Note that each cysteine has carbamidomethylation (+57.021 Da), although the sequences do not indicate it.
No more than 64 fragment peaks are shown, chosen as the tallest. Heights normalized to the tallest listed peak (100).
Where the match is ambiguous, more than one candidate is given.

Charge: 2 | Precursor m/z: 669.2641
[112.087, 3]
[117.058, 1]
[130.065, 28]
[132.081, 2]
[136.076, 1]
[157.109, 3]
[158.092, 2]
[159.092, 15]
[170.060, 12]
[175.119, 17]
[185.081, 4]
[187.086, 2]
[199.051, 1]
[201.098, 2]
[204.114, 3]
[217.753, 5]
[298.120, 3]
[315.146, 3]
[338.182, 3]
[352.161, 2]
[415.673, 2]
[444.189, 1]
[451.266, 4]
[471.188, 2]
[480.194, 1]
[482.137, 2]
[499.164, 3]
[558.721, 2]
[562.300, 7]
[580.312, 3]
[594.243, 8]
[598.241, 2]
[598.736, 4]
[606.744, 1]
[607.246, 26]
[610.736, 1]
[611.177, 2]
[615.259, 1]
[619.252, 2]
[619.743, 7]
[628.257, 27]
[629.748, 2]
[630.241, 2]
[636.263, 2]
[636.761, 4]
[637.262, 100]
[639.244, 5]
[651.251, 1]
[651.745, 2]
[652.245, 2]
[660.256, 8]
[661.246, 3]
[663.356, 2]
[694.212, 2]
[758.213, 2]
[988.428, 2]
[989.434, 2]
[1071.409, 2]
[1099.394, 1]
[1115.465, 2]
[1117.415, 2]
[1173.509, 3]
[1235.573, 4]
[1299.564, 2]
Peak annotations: immonium R-NH3 at 112.087, immonium Y at 136.076, y1-H2O at 157.109, y1-NH3 at 158.092, immonium W at 159.092, y1 at 175.119, b2-NH3 at 298.120, b2 at 315.146, y2 at 338.182, y3 at 451.266, b3 at 482.137, y4-H2O at 562.300, y4 at 580.312, b4 at 611.177, p-CH4SO(2+) at 637.262, p-H2O(2+) at 660.256, b5 at 758.213
Shortlist: {"WQEEM[+15.9949]ELYR + a potassium ion in place of a proton (+37.956 Da) (site open)": "90%"}
Protein match: Apolipoprotein A-I (APOA1, P02647)
Residues: 132-140
Observed mass: 1336.514 Da

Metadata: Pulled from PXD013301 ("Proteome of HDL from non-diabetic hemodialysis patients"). Source species: Homo sapiens. Sample conditions: material: HDL from plasma; clinical group: healthy control (potential kidney donor). The protease here was trypsin. Tandem mass spectra were obtained on Q Exactive.